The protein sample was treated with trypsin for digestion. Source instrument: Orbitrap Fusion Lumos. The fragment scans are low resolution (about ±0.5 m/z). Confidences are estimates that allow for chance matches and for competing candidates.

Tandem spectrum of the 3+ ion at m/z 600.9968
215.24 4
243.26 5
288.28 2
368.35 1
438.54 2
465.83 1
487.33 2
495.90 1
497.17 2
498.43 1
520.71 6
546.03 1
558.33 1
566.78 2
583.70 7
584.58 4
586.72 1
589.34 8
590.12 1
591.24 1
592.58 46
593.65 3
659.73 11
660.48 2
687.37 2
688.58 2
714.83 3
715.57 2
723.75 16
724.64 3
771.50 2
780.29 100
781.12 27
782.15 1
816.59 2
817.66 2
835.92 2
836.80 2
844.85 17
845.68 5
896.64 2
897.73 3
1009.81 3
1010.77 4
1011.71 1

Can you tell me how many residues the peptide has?
15 residues in total.

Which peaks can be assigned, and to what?
215.24 → a2
243.26 → b2
659.73 → y11^2+
723.75 → y12^2+
780.29 → y13^2+
844.85 → y14^2+

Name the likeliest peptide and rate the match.
LELQEVVDFLKNPEK
Chance of being right: 99%
Other contenders: -

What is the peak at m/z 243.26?
The ion b2 gives the peak at m/z 243.26; it corresponds to the first 2 residues (LE), charge 1+.